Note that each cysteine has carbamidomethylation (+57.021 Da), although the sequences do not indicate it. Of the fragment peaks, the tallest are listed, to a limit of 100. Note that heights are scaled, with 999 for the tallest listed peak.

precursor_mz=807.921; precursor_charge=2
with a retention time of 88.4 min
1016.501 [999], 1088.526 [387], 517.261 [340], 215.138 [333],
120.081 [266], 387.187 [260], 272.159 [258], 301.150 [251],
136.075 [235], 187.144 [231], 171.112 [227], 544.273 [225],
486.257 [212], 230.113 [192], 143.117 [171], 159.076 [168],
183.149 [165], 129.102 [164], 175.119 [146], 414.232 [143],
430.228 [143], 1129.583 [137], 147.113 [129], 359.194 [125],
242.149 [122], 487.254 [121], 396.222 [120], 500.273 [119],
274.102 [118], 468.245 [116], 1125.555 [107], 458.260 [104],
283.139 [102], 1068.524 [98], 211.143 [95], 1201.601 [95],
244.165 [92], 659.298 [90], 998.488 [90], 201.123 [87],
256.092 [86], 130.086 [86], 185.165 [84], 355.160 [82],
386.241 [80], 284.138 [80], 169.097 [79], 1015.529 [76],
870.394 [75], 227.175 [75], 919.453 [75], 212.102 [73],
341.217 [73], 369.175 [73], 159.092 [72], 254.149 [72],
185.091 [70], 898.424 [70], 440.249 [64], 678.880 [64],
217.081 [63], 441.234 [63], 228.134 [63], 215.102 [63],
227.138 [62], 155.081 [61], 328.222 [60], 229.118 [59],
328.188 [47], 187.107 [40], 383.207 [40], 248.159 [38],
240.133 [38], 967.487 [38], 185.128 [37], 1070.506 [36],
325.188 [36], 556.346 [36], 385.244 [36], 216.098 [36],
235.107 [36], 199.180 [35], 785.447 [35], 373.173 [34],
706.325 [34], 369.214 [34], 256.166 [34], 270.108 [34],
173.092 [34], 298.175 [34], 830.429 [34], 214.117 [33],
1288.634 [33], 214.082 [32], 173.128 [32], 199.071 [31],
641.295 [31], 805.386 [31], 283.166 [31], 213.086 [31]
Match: SAAALLPWVEEETAK
Match probability: 99%
PTMs: none | Monoisotopic mass: 1613.8301 Da | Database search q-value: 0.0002 | Stretches of unproven order: S1-A2, P7-W8, E10-A14
Fragment matches: 129.102 = y1-H2O | 130.086 = y1-NH3 | 147.113 = y1 | 159.076 = b2 | 159.092 = immonium W | 201.123 = y2-NH3 | 212.102 = b3-H2O | 214.117 = internal AAA | 230.113 = b3 | 256.166 = internal AAL | 283.139 = b4-H2O | 301.150 = b4 | 383.207 = internal PWV | 386.241 = a5 | 396.222 = b5-H2O | 414.232 = b5 | 430.228 = y4-H2O | 706.325 = y6 | 805.386 = y7 | 1070.506 = y9-H2O | 1088.526 = y9 | 1201.601 = y10
Apparently also in the isolation window: TLLYGGIFAYPGDTK (2+, m/z 808.42): 215.138 = b2 | 248.159 = y2 | 328.222 = b3 | 517.261 = y5 | 898.424 = y8 | 1125.555 = y11

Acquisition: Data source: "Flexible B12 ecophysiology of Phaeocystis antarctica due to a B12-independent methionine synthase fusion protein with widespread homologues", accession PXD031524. The sample comes from Phaeocystis antarctica. Enzyme used for proteolysis: trypsin. The spectra were recorded on Q Exactive.